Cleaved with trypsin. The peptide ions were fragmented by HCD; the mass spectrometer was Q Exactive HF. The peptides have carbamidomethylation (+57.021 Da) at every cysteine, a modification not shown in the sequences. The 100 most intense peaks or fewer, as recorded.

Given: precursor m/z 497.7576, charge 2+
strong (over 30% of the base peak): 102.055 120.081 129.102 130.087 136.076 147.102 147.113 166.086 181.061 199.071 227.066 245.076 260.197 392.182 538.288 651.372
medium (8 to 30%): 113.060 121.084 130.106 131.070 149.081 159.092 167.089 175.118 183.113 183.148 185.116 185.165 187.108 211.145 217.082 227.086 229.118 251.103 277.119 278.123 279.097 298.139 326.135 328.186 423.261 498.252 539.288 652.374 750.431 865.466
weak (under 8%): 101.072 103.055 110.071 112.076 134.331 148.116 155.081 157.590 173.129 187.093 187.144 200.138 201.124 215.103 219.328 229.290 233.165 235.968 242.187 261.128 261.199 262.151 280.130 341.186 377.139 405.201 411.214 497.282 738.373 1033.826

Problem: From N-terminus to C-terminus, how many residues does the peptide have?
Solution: A total of 8 residues.

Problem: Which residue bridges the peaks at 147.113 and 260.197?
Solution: Gap: 113.084 | Match: leucine or isoleucine (L/I) | Residue mass: 113.084

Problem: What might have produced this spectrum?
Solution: {"EDVIDYLK": "99%"}

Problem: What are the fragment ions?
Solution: 147.11: y1, 260.20: y2, 423.26: y3, 538.29: y4, 651.37: y5, 865.47: y7, 245.08: b2, 129.10: y1-H2O, 130.09: y1-NH3, 242.19: y2-H2O, 227.07: b2-H2O, 326.14: b3-H2O, 102.06: a1, 217.08: a2, 187.11: internal-DV-CO, 201.12: internal-ID-CO, 215.10: internal-DV, 229.12: internal-ID, 251.10: internal-DY-CO, 279.10: internal-DY, 328.19: internal-DVI, 392.18: internal-IDY, 136.08: imm Y, 130.11: y1-H2O 13C, 148.12: y1 13C, 261.20: y2 13C, 539.29: y4 13C, 652.37: y5 13C

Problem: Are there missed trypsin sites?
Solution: No.